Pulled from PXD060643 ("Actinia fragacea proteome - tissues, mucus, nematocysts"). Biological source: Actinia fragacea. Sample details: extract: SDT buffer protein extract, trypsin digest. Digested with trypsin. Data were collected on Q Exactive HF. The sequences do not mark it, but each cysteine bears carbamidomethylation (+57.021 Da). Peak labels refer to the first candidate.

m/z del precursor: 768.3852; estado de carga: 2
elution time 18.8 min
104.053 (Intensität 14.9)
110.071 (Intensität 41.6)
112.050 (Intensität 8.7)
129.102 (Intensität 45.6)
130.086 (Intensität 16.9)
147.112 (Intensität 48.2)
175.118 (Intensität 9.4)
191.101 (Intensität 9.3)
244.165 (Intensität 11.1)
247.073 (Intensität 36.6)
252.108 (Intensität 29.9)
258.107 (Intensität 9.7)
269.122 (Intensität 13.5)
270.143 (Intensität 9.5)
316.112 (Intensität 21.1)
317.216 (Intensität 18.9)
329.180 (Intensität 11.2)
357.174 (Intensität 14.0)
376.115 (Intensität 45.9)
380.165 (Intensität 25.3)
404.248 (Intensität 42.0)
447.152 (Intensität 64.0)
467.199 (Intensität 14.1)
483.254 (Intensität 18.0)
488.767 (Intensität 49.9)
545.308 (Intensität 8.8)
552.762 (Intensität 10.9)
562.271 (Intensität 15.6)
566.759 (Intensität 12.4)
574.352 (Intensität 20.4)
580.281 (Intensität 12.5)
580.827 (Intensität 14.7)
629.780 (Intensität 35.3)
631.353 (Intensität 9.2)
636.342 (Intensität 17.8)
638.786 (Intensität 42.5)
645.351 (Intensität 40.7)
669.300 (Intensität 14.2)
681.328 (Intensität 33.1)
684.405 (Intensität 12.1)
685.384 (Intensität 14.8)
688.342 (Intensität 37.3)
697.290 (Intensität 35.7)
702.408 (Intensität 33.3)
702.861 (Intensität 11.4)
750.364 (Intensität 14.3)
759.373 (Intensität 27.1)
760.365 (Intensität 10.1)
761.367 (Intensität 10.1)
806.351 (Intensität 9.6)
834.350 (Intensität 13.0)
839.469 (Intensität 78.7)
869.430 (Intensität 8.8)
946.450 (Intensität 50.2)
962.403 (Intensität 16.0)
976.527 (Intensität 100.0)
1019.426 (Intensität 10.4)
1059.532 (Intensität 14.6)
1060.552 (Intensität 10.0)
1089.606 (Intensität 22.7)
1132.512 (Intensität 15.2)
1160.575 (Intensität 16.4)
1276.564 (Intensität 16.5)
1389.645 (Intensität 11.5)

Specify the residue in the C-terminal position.
Lysine, symbol K.

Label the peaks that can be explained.
104.053 is imm(M), 110.071 is imm(H), 129.102 is y1-H2O, 130.086 is y1-NH3, 147.112 is y1, 247.073 is b2, 316.112 is int DEA, 317.216 is y3, 376.115 is b3, 404.248 is y4, 447.152 is b4, 488.767 is y9(2+), 545.308 is y10(2+), 566.759 is b10(2+), 574.352 is y6, 580.827 is y11(2+), 629.780 is b12-H2O(2+), 636.342 is y12-H2O(2+), 638.786 is b12(2+), 645.351 is y12(2+), 669.300 is a6, 684.405 is y7-H2O, 685.384 is y7-NH3, 697.290 is b6, 702.408 is y7, 702.861 is y13(2+), 759.373 is parent-H2O(2+), 806.351 is a7, 834.350 is b7, 839.469 is y8, 962.403 is b8, 976.527 is y9, 1019.426 is b9, 1089.606 is y10, 1132.512 is b10, 1276.564 is b12, 1389.645 is b13

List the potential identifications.
MDEAIHHQGISGIK
Estimated probability: 0.99
Alternatives: none

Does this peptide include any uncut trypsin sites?
No.